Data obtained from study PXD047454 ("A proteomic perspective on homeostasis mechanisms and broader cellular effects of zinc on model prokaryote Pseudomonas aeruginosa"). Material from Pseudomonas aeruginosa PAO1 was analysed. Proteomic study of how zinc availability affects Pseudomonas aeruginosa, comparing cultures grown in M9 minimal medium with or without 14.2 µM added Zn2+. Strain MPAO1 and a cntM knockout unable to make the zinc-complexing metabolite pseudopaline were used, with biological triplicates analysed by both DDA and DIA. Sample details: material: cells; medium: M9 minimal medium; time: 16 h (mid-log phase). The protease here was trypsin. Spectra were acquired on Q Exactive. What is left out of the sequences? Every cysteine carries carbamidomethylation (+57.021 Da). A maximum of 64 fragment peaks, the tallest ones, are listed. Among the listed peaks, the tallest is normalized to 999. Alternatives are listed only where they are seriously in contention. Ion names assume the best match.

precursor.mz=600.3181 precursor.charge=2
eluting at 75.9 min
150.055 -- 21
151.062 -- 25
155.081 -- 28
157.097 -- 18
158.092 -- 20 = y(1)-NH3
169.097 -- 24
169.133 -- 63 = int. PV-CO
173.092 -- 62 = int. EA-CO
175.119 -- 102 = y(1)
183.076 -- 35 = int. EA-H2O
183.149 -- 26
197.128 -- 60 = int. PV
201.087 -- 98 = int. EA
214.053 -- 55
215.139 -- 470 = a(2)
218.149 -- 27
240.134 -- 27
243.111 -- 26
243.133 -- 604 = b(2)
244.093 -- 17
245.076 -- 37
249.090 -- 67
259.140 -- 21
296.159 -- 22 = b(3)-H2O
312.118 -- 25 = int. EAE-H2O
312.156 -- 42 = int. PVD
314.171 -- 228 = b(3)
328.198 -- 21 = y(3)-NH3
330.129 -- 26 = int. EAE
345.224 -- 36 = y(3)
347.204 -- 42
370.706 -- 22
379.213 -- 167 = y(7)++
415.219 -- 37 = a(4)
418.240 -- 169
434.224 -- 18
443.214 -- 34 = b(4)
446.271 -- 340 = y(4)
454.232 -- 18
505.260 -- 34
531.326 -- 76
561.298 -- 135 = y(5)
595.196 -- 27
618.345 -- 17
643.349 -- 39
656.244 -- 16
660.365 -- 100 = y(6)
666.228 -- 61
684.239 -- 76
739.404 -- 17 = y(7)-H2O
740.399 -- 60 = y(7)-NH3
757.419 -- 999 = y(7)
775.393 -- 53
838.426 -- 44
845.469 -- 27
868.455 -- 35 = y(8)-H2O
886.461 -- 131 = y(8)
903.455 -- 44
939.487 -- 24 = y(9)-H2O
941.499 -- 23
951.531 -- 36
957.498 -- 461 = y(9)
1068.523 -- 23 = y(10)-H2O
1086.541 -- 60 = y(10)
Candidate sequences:
1) LEAEPVDTGLR (confidence 99%)
Modifications: none | Chemical formula: C51H86N14O19 | Calculated monoisotopic mass: 1198.6194 Da | Mass error: +1.9 ppm | Cleavages seen: 9 of 10 | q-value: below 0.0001 | Protein: Insulin-cleaving metalloproteinase outer membrane protein (icmP, Q9HW32) | Protein positions: 275-285
Another precursor seems to contribute: EECHGAPLGADEIAATR, charge 3, m/z 599.61; its peaks: 347.204 (y(3)) | 418.240 (y(4)) | 531.326 (y(5)) | 684.239 (b(6)) | 775.393 (y(7)) | 903.455 (y(9))